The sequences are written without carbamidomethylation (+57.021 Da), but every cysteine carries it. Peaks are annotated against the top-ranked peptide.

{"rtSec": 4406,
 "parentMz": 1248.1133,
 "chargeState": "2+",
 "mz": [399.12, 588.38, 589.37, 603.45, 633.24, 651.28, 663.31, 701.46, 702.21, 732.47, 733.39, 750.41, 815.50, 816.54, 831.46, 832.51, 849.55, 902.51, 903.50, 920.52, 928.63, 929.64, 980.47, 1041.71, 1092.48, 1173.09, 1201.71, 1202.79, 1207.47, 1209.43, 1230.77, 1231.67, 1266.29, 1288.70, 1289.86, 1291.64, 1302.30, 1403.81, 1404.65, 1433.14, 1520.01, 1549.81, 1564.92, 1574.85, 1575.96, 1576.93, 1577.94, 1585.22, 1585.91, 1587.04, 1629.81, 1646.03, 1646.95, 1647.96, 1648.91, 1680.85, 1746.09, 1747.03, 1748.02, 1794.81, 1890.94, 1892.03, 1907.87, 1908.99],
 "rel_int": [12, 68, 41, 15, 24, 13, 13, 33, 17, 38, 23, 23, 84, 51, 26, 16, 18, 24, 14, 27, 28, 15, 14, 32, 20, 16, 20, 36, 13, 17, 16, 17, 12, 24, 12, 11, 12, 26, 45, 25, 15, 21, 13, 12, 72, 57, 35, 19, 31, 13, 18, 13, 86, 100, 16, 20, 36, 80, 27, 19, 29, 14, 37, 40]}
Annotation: 588.38 is y6 | 701.46 is y7 +I | 815.50 is y8 +N | 928.63 is y9 +L | 1041.71 is y10 +L | 1201.71 is y11 +C | 1288.70 is y12 +S | 1403.81 is y13 +N[+0.9840] | 1575.96 is y15 +GD | 1646.95 is y16 +A | 1746.09 is y17 +V | 651.28 is b6 | 750.41 is b7 +V | 849.55 is b8 +V | 920.52 is b9 +A | 1092.48 is b11 +GD | 1207.47 is b12 +N[+0.9840] | 1680.85 is b16 | 1794.81 is b17 +N | 1907.87 is b18 +I | 1629.81 is y16-NH3 | 633.24 is b6-H2O | 732.47 is b7-H2O | 831.46 is b8-H2O | 902.51 is b9-H2O | 1549.81 is b15-H2O | 1890.94 is b18-NH3 | 733.39 is b7-H2O isotope | 816.54 is y8 isotope | 832.51 is b8-H2O isotope | 903.50 is b9-H2O isotope | 929.64 is y9 isotope | 1289.86 is y12 isotope | 1576.93 is y15 isotope | 1647.96 is y16 isotope | 1892.03 is b18-NH3 isotope | 1908.99 is b18 isotope
Putative peptide: ETGAEYVVAGDN[+0.9840]SCLLNIGGVLSR (0.98)
Elemental formula: C105H171N29O39S
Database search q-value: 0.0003
Precursor neutral mass: 2494.212 Da
Residues the ladder does not order: E1-Y6, G10-D11, G19-R24

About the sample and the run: The sample originates from Cutibacterium granulosum DSM 20700. The digesting enzyme was trypsin. The measurements used Orbitrap Fusion Lumos as the mass spectrometer and CID for fragmentation. Expect fragment mass errors of up to 0.5 m/z.